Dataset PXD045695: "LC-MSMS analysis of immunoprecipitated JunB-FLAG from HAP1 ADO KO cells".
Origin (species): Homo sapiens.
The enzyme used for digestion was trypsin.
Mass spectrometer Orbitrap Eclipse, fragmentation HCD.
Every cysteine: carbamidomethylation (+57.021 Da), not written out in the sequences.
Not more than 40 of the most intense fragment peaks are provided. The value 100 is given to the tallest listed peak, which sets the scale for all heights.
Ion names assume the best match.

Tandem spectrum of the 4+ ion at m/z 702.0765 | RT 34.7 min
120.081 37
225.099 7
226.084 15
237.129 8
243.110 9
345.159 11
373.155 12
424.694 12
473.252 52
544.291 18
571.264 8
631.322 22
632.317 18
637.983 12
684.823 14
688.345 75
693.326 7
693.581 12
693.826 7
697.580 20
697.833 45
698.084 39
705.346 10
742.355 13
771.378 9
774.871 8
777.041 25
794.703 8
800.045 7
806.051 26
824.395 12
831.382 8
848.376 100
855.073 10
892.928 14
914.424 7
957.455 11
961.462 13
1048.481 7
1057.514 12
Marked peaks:
y8	848.376
y7	688.345
y4	473.252
precursor-NH3++++	697.833
precursor-NH3++++ M+1	698.084
F immonium	120.081
y22+++	806.051
y21+++	777.041
y6	631.322
precursor-H2O++++	697.580
y5	544.291
b2-NH3	226.084
y16++	892.928
b12-H2O++	684.823
y9	961.462
y8++	424.694
b3-NH3	373.155
y15++	824.395
y19++	1057.514
y17++	957.455
y19+++	705.346
y23+++	855.073
b2	243.110
y14++	774.871
b10-NH3++	571.264
y4++	237.129
b16-NH3++	914.424
y10	1048.481
b12++	693.826
b2-H2O	225.099
Peptide matches: {"QNFSSQSLEHVEKENSLCGSAPNSR": "99%"}
Elemental formula: C114H181N37O44S
Calculated mass: 2804.2784 Da
Mass error: -0.5 ppm
Matched intensity: 86%
Bond coverage: 16 of 24
Taxon: Homo sapiens
Neutral mass: 2804.277 Da
Order not fixed by the main ion series: Q1-N2, S5-Q6, S7-L8, K13-N15, P22-R25